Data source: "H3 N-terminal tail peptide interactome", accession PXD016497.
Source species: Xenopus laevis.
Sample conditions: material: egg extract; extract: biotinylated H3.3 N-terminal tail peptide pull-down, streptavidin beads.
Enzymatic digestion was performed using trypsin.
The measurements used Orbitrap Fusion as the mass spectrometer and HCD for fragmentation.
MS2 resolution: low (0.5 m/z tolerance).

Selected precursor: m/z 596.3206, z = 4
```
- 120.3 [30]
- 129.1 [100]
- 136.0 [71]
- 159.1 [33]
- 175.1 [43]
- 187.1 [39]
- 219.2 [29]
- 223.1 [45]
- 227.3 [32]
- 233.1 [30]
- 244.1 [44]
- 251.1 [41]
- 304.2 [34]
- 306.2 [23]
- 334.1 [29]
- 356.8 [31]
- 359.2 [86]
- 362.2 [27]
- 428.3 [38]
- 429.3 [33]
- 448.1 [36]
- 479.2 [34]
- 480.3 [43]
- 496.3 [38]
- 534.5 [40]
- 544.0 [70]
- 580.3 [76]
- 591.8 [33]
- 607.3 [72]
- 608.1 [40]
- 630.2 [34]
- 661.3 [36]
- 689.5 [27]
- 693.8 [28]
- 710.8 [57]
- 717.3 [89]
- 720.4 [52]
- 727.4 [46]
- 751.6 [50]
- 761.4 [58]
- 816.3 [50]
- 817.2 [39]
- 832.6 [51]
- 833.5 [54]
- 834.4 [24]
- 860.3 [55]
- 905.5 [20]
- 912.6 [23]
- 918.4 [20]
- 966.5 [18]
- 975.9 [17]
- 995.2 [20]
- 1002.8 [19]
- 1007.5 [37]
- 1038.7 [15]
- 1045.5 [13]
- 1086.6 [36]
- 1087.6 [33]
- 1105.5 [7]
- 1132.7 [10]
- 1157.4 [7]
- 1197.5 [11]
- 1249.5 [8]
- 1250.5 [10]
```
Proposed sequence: HIEVQILGDKYGNVVHLYER, 99%
Modifications: none | Formula: C108H168N30O31 | Calculated monoisotopic mass: 2381.2492 Da | Backbone bonds with an ion: 12 of 19 | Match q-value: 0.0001 | Observed mass: 2381.253 Da
Fragment assignments:
```
- 120.3 [30] "n/a"
- 129.1 [100] "n/a"
- 136.0 [71] "imm Y"
- 159.1 [33] "n/a"
- 175.1 [43] "y1"
- 187.1 [39] "n/a"
- 219.2 [29] "n/a"
- 223.1 [45] "a2"
- 227.3 [32] "n/a"
- 233.1 [30] "b2-18"
- 244.1 [44] "n/a"
- 251.1 [41] "b2"
- 304.2 [34] "y2"
- 306.2 [23] "n/a"
- 334.1 [29] "n/a"
- 356.8 [31] "n/a"
- 359.2 [86] "y5^2"
- 362.2 [27] "b3-18"
- 428.3 [38] "n/a"
- 429.3 [33] "n/a"
- 448.1 [36] "n/a"
- 479.2 [34] "b4"
- 480.3 [43] "n/a"
- 496.3 [38] "n/a"
- 534.5 [40] "n/a"
- 544.0 [70] "y9^2"
- 580.3 [76] "y4"
- 591.8 [33] "parent-18^4"
- 607.3 [72] "b5"
- 608.1 [40] "n/a"
- 630.2 [34] "n/a"
- 661.3 [36] "n/a"
- 689.5 [27] "y11^2"
- 693.8 [28] "b18^3"
- 710.8 [57] "n/a"
- 717.3 [89] "y5"
- 720.4 [52] "b6"
- 727.4 [46] "n/a"
- 751.6 [50] "n/a"
- 761.4 [58] "n/a"
- 816.3 [50] "y6"
- 817.2 [39] "n/a"
- 832.6 [51] "n/a"
- 833.5 [54] "b15^2 or b7"
- 834.4 [24] "n/a"
- 860.3 [55] "n/a"
- 905.5 [20] "n/a"
- 912.6 [23] "n/a"
- 918.4 [20] "n/a"
- 966.5 [18] "n/a"
- 975.9 [17] "n/a"
- 995.2 [20] "n/a"
- 1002.8 [19] "n/a"
- 1007.5 [37] "n/a"
- 1038.7 [15] "n/a"
- 1045.5 [13] "n/a"
- 1086.6 [36] "y9"
- 1087.6 [33] "n/a"
- 1105.5 [7] "n/a"
- 1132.7 [10] "n/a"
- 1157.4 [7] "n/a"
- 1197.5 [11] "n/a"
- 1249.5 [8] "y10"
- 1250.5 [10] "n/a"
```